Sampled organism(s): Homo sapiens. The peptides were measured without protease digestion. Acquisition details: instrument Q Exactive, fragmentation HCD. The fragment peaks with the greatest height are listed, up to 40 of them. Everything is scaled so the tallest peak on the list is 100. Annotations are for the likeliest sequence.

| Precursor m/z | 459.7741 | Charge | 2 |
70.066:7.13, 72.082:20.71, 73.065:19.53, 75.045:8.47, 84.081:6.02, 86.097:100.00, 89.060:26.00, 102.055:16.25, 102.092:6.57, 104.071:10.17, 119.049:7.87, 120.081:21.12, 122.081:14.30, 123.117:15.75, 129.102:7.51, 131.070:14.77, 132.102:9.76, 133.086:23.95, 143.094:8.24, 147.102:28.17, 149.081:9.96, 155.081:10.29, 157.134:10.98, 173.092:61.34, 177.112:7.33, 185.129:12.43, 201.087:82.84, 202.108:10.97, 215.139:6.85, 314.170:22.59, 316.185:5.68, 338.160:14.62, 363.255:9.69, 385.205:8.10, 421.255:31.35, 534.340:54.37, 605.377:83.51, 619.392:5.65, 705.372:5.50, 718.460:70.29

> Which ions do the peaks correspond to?
421.255 → y3
534.340 → y4
605.377 → y5
718.460 → y6
201.087 → b2
314.170 → b3
385.205 → b4
173.092 → a2
157.134 → LA-28 internal
185.129 → LA internal
72.082 → imm V
86.097 → imm L/I
102.055 → imm E
120.081 → imm F

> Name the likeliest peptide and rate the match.
AELAIFRV - 99%

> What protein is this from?
Activating signal cointegrator 1 complex subunit 3 (ASCC3, Q8N3C0), residues 1359 to 1366.

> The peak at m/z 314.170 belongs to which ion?
m/z: 314.170 | Ion: b3 | Description: the first 3 residues (AEL), charge 1+